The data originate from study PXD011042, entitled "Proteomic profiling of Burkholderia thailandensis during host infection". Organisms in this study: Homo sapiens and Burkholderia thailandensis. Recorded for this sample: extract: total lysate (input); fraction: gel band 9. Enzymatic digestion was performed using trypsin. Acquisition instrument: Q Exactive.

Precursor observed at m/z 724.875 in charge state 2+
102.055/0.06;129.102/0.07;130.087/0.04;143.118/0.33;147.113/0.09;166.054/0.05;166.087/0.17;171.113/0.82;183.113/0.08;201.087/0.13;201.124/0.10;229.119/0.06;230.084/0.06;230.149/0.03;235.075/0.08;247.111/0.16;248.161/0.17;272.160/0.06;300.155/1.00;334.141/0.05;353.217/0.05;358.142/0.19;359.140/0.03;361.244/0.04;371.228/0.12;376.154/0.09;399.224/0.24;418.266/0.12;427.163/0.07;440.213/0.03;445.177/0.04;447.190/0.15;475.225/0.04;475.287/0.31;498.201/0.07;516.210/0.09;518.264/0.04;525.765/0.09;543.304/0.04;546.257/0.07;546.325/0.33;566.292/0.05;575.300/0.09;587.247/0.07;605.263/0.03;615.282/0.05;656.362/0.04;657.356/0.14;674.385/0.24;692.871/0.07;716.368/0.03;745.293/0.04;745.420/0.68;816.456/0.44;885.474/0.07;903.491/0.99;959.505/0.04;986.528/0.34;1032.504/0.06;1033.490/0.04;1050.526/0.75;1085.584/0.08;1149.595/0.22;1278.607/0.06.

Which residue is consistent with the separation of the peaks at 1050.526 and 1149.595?
Observed 99.069, residue mass 99.068, matched to valine (V).

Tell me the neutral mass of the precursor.
The neutral mass is 1447.735 Da, from (m/z − 1.00728) × 2.

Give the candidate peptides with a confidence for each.
VAEVM(+15.99)SAAQAGGLTK
Match confidence: firm
Runners-up: none

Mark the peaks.
- immonium E, 102.055
- y1-H2O, 129.102
- y1-NH3, 130.087
- a2, 143.118
- y1, 147.113
- b2, 171.113
- internal AE, 201.087
- internal EV-CO, 201.124
- internal EV, 229.119
- y2-H2O, 230.149
- internal M(+15.99)S, 235.075
- internal VM(+15.99), 247.111
- y2, 248.161
- a3, 272.160
- b3, 300.155
- internal VM(+15.99)S, 334.141
- internal EVM(+15.99)-H2O, 358.142
- y3, 361.244
- a4, 371.228
- internal EVM(+15.99), 376.154
- b4, 399.224
- y4, 418.266
- internal AEVM(+15.99), 447.190
- y5, 475.287
- a5, 518.264
- y11(2+), 525.765
- y12-CH4SO(2+), 543.304
- b5, 546.257
- y6, 546.325
- y12-H2O(2+), 566.292
- y12(2+), 575.300
- b6-H2O, 615.282
- y7-NH3, 657.356
- y7, 674.385
- parent-CH4SO(2+), 692.871
- parent-NH3(2+), 716.368
- y8, 745.420
- y9, 816.456
- y10-H2O, 885.474
- y10, 903.491
- y11-CH4SO, 986.528
- y11-NH3, 1033.490
- y11, 1050.526
- y12, 1149.595

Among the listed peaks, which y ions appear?
y1, y2, y3, y4, y5, y6, y7, y8, y9, y10, y11 and y12.

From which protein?
Biopolymer transport ExbD/TolR family protein (C7S16_5176, A0AAW9CU79, Burkholderia thailandensis), residues 116 to 130.

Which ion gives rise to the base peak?
The m/z 300.155 peak is b3, meaning the first 3 residues (VAE), charge 1+.